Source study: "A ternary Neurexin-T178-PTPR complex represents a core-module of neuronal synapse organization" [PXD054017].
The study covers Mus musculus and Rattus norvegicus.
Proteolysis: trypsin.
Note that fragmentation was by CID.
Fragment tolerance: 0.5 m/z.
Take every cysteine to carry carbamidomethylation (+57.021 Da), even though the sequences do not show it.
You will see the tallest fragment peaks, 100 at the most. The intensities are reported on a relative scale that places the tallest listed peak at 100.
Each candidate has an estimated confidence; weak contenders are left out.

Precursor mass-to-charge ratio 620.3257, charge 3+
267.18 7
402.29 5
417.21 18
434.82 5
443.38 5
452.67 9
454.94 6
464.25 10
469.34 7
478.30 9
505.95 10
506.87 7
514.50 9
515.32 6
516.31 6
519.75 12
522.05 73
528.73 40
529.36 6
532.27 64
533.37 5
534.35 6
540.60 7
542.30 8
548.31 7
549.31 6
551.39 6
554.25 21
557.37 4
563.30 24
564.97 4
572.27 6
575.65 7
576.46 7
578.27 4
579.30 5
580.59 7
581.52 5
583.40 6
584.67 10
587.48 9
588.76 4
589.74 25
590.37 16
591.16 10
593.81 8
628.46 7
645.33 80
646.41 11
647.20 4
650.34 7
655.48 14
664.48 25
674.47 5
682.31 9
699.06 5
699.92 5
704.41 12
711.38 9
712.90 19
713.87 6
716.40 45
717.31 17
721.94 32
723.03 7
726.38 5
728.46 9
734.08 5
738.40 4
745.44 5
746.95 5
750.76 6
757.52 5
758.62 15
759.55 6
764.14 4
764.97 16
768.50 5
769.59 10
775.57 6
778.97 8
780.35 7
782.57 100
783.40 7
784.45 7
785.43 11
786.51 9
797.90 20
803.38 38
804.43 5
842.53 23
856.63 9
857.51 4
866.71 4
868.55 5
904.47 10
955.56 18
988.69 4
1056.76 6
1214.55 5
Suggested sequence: GGSLKGDIGGLTSALDNQR
ID confidence: high
Modified residues: none | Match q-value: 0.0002 | Protein: Voltage-dependent R-type calcium channel subunit alpha-1E (Cacna1e, Q61290) | Protein's organism: Mus musculus | Order not shown by the fragments: G1-K5, G6-I8, Q18-R19
Fragment matches:
- y3, 417.21
- b5, 443.38
- b11(2+), 478.30
- b12(2+), 528.73
- y4, 532.27
- y4 M+1, 533.37
- b13-18(2+), 563.30
- y5, 645.33
- y5 M+1, 646.41
- b15-18(2+), 655.48
- b15(2+), 664.48
- b8-17, 711.38
- b16-18(2+), 712.90
- y6, 716.40
- y6 M+1, 717.31
- b16(2+), 721.94
- b8, 728.46
- b17(2+), 778.97
- b9, 785.43
- y7, 803.38
- y7 M+1, 804.43
- b10, 842.53
- y8, 904.47
- b11, 955.56